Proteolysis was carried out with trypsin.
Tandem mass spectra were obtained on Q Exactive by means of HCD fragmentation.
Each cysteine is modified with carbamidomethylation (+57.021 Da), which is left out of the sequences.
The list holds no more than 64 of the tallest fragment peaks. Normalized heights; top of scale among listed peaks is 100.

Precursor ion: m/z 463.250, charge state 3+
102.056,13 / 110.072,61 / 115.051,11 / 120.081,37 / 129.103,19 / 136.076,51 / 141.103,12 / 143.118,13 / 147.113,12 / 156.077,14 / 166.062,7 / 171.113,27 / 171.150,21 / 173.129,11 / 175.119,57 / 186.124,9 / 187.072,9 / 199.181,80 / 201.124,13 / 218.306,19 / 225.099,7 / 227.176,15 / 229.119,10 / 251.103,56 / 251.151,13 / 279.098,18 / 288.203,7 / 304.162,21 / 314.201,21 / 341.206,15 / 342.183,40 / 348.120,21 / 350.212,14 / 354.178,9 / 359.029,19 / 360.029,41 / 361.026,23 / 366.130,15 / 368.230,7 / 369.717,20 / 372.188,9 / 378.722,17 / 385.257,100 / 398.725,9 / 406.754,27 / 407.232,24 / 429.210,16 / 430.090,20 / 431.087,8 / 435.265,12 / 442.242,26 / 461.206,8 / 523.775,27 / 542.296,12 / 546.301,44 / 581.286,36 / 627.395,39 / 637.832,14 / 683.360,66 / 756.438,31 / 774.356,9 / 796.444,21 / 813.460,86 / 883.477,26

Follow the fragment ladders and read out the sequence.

For the precursor at m/z 463.250 in charge state 3+, the neutral mass is 1386.728 Da.

With water plus a proton (19.018) as the starting point, the y ladder from the C-terminus reads:
y1 175.119: +156.101 = R
y2 304.162: +129.043 = E
y? 546.301: +242.139 = a gap that fits E + L/I, or K + N (order open)
y? 683.360: +137.059 = H
y? 796.444: +113.084 = L/I
y? 883.477: +87.033 = S
From the final y ion to the full peptide (MH+): 504.26 = a gap of unknown composition

These steps get as far as [504.26 Da]SLH[242.139 Da]ER, leaving the gaps open. Each L may be isoleucine.

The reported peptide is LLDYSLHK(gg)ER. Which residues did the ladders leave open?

LLDY weighs 504.258, for the gap of 504.26.
K(gg) weighs 242.138, for the gap of 242.139.
Calculated mass 1386.726 Da; observed 1386.728 Da.

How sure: confident
Peak identities: [(102.056, "immonium E"), (110.072, "immonium H"), (136.076, "immonium Y"), (175.119, "y1+"), (199.181, "a2+"), (227.176, "b2+"), (304.162, "y2+"), (342.183, "y4++"), (348.120, "int DYS-H2O"), (366.130, "int DYS"), (398.725, "y5++"), (442.242, "y6++"), (523.775, "y7++"), (546.301, "y3+"), (581.286, "y8++"), (637.832, "y9++"), (683.360, "y4+"), (796.444, "y5+"), (883.477, "y6+")]